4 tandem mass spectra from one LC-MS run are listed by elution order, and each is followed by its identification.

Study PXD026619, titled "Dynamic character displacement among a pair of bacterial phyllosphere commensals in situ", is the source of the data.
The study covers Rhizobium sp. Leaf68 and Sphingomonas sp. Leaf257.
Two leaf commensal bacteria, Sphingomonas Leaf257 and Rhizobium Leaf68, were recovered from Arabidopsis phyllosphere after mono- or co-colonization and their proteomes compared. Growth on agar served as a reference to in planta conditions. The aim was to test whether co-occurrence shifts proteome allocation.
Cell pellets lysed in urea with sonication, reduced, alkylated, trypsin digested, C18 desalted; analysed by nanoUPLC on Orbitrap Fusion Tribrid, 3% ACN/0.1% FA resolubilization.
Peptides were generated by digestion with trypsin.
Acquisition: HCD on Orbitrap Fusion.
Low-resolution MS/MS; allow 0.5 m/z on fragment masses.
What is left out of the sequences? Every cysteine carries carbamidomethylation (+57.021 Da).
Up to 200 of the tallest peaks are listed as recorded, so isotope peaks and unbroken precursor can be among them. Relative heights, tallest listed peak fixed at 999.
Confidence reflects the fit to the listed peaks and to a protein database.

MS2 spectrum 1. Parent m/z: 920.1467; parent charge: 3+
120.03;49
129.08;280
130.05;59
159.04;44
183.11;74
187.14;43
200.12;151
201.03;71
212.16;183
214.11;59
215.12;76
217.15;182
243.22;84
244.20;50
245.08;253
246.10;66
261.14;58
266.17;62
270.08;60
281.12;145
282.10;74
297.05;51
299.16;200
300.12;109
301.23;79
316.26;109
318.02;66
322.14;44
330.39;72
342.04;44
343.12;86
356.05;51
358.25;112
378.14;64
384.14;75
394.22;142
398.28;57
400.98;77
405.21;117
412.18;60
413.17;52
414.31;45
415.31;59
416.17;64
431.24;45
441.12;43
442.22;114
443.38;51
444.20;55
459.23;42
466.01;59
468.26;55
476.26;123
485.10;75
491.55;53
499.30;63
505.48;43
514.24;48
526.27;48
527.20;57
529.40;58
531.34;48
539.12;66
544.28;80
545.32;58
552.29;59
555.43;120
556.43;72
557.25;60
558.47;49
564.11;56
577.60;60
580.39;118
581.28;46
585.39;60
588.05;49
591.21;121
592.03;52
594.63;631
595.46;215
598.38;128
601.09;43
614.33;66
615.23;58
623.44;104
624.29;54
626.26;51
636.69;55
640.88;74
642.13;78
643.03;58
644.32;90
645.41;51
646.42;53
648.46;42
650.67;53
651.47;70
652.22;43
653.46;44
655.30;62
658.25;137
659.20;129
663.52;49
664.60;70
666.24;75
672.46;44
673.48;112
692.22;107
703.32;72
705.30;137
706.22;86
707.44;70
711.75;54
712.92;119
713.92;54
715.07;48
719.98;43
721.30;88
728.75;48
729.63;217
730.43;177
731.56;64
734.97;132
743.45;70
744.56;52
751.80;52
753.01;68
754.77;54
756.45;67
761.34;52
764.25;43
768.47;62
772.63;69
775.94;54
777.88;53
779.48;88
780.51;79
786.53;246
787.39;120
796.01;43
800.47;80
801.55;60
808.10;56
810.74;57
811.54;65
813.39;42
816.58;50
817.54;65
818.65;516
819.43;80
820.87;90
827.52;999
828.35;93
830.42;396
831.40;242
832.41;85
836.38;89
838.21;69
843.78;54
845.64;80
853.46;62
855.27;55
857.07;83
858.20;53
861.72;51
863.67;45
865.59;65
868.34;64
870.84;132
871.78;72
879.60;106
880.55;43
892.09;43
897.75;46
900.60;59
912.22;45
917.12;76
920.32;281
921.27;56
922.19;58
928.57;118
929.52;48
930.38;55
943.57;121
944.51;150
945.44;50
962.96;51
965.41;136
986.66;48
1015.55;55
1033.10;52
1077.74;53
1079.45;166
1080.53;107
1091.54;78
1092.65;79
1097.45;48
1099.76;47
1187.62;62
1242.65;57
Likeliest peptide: AKIELSSAQSTEVNLPFITADQNGPK
Confidence: secure, 99%
Other contenders: none
Calculated mass: 2757.4185 Da
Precursor mass error: -0.1 ppm
Cleavages seen: 11 of 25
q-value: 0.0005
From protein: Chaperone protein DnaK (dnaK, A0A7Y7QSV5)
Measured neutral mass: 2757.418 Da
Order not fixed by the main ion series: A1-K2, I3-E4, S6-A8, S10-E12, V13-L15, P16-F17, T19-A20, D21-Q22, N23-K26
Peak identities:
- 129.08: y1-H2O
- 200.12: b2
- 415.31: y4
- 442.22: b4
- 555.43: b5
- 594.63: y11++
- 623.44: b12++
- 658.25: y6
- 786.53: b15++
- 800.47: b8
- 830.42: y8
- 831.40: y8 M+1
- 928.57: b9
- 929.52: b9 M+1
- 943.57: y9
- 965.41: b18++
- 1187.62: y11

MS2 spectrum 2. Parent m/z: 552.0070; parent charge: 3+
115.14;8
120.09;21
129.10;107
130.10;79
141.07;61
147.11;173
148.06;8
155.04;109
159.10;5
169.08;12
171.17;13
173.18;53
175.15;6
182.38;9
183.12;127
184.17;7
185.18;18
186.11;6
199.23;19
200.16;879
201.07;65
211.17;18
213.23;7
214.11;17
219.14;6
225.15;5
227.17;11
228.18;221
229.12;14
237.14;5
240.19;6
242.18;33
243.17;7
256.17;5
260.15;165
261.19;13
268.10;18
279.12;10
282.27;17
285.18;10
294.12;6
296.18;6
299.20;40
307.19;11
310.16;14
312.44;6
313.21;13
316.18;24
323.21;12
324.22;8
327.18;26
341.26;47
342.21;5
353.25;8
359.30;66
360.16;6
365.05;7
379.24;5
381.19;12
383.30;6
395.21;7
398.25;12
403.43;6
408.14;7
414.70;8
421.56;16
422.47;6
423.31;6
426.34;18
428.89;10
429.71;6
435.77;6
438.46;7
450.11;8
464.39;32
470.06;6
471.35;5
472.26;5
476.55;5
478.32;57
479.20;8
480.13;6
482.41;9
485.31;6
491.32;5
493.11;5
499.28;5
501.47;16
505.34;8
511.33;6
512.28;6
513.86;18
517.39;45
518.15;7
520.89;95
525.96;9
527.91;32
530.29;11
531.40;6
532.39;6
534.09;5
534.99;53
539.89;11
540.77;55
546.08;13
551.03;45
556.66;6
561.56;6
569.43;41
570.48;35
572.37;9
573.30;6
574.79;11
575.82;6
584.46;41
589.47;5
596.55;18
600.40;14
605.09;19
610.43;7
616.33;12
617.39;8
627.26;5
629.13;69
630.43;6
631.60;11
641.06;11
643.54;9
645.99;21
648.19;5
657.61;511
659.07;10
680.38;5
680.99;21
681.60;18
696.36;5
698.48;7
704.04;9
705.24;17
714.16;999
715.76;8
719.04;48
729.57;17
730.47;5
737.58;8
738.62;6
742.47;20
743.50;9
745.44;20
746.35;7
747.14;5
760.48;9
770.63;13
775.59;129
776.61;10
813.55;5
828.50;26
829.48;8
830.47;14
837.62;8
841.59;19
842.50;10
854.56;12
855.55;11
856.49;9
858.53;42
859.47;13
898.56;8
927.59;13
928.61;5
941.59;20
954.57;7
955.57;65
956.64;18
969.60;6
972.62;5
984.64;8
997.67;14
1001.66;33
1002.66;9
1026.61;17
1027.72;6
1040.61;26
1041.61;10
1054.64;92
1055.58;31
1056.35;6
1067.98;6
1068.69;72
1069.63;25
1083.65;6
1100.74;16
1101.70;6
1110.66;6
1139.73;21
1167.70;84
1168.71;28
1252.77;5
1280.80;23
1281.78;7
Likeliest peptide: NILGGVVFREPIVIK
Confidence: secure, 99%
Other contenders: none
Calculated mass: 1652.9978 Da
Precursor mass error: +0.9 ppm
Cleavages seen: 8 of 14
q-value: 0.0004
Measured neutral mass: 1652.999 Da
Order not fixed by the main ion series: N1-I2, G5-V7, F8-E10, P11-I12
Peak identities:
- 120.09: immonium F
- 129.10: y1-H2O
- 147.11: y1
- 200.16: a2
- 228.18: b2
- 242.18: y2-H2O
- 260.15: y2
- 327.18: b7++
- 359.30: y3
- 360.16: y3 M+1
- 569.43: y5
- 629.13: y11++
- 657.61: y12++
- 714.16: y13++
- 1001.66: y8
- 1002.66: y8 M+1

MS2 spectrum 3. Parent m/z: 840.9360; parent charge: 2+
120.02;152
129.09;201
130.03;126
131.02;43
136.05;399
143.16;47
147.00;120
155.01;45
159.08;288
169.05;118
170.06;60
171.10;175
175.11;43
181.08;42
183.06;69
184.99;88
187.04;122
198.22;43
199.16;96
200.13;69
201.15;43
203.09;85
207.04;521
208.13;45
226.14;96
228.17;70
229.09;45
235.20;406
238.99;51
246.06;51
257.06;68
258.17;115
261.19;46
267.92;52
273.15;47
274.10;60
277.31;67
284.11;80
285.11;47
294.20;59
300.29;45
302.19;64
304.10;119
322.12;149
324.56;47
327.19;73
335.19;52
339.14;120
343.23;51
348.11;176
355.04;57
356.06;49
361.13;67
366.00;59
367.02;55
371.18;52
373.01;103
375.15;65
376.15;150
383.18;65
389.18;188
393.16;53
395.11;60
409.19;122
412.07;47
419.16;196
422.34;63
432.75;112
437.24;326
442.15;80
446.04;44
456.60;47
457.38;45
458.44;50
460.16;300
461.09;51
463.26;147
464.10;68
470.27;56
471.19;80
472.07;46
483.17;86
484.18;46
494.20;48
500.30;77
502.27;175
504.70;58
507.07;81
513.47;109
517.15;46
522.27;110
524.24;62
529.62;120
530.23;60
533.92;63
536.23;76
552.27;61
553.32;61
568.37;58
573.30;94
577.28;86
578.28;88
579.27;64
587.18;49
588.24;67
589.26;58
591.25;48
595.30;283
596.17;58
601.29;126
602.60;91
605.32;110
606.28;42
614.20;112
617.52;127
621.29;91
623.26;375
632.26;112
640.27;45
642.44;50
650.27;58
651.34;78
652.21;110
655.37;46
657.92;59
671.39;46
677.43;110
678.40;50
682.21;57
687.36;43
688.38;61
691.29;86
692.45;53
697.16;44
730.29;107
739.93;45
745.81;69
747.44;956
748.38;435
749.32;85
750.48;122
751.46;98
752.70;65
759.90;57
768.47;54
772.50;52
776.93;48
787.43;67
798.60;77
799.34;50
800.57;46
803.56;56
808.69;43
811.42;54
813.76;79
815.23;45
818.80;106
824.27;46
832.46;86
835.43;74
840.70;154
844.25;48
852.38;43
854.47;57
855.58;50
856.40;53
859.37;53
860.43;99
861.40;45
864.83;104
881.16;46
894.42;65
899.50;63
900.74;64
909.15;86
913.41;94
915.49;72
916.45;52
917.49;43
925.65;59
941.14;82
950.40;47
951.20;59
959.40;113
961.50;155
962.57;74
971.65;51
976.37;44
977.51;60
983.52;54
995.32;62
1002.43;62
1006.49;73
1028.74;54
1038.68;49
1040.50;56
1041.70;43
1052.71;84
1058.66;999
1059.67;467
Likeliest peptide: AYSDWPTIPQLYVK
Confidence: secure, 99%
Other contenders: none
Calculated mass: 1679.8559 Da
Precursor mass error: +0.9 ppm
Cleavages seen: 9 of 13
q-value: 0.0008
From protein: Glutaredoxin (grxD, A0A147HR83)
Measured neutral mass: 1679.857 Da
Order not fixed by the main ion series: A1-Y2, P9-Q10, L11-V13
Peak identities:
- 129.09: y1-H2O
- 136.05: immonium Y
- 147.00: y1
- 159.08: immonium W
- 207.04: a2
- 235.20: b2
- 294.20: a3
- 304.10: b3-H2O
- 322.12: b3
- 409.19: y3 or a4
- 419.16: b4-H2O
- 437.24: b4
- 522.27: y4
- 595.30: a5
- 605.32: b5-H2O
- 606.28: b5-H2O M+1
- 623.26: b5
- 747.44: y6
- 748.38: y6 M+1
- 860.43: y7
- 861.40: y7 M+1
- 961.50: y8
- 962.57: y8 M+1
- 1058.66: y9
- 1059.67: y9 M+1

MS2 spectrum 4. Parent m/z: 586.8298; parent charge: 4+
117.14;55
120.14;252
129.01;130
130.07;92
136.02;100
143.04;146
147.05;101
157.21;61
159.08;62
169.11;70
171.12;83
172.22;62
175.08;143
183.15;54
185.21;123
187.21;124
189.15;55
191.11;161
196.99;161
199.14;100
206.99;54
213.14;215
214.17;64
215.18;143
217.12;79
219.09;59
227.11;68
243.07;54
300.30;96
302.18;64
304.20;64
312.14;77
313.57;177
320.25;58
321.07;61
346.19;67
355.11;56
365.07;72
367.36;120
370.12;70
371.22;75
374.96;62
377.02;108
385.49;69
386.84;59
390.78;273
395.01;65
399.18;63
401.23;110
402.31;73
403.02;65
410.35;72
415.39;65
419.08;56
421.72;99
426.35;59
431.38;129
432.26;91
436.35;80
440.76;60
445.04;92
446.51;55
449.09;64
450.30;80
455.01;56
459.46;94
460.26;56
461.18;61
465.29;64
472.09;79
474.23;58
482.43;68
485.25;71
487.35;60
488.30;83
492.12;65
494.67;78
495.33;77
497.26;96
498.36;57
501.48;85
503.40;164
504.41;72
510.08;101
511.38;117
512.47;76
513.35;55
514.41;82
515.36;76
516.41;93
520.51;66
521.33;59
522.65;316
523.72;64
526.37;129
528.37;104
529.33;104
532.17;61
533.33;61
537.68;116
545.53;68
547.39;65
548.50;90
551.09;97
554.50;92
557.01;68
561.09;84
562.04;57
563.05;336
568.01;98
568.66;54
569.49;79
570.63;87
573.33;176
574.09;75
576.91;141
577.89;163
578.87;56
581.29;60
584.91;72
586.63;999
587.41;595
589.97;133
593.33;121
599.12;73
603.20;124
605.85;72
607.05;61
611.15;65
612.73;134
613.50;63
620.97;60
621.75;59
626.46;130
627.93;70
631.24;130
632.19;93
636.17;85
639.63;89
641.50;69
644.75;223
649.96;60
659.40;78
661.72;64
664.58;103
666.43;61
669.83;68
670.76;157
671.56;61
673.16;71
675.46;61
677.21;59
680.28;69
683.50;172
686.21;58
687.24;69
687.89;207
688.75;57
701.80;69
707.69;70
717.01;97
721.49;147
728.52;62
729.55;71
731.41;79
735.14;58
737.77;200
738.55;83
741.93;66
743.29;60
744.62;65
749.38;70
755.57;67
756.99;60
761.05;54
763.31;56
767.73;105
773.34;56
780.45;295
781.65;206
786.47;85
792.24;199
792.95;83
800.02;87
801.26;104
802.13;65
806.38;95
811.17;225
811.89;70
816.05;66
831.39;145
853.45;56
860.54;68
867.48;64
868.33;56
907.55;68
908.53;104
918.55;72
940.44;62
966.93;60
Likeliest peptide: ELGLPDVFVGRHPFPGPGLAIR
Confidence: secure, 99%
Other contenders: none
Calculated mass: 2343.2852 Da
Precursor mass error: +2.1 ppm
Cleavages seen: 9 of 21
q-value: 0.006
From protein: GMP synthase [glutamine-hydrolyzing] (guaA, A0A7Y7US27)
Measured neutral mass: 2343.290 Da
Order not fixed by the main ion series: E1-L2, G3-V7, G10-F14, G18-I21
Peak identities:
- 120.14: immonium F
- 175.08: y1
- 215.18: a2
- 243.07: b2
- 511.38: y5-H2O
- 529.33: y5
- 626.46: y6
- 683.50: y7
- 687.89: y13++
- 737.77: y14++
- 780.45: y8
- 811.17: y15++
- 831.39: b15++
- 908.53: b17++